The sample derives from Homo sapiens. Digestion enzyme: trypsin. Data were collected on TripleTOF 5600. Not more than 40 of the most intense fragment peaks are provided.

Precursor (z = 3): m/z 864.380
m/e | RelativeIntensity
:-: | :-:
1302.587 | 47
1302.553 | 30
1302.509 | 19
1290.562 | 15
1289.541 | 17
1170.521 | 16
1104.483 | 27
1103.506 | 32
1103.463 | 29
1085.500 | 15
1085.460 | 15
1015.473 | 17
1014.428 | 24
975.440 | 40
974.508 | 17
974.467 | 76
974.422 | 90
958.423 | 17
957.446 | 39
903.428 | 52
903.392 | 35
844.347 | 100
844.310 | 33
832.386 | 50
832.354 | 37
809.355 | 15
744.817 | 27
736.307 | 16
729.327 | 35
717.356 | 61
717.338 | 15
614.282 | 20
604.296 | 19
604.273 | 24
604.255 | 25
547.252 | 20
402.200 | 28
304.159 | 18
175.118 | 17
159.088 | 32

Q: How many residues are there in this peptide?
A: Residue count: 24.

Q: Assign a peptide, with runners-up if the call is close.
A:
  RSASPDDDLGSSNWEAADLGNEER	0.99

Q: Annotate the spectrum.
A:
- 175.118: y1
- 304.159: y2
- 547.252: y4
- 604.273: y5
- 614.282: b6
- 717.356: y6
- 729.327: b7
- 736.307: b14-NH3++
- 744.817: b14++
- 809.355: b15++
- 832.386: y7
- 844.347: b8
- 903.428: y8
- 957.446: b9
- 974.467: y9
- 1014.428: b20-NH3++
- 1085.500: y10-H2O
- 1103.506: y10
- 1170.521: b12-H2O
- 1302.553: b13

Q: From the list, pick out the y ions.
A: y1, y2, y4, y5, y6, y7, y8, y9 and y10.

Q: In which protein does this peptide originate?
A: Small acidic protein (SMAP, O00193), residues 14 to 37.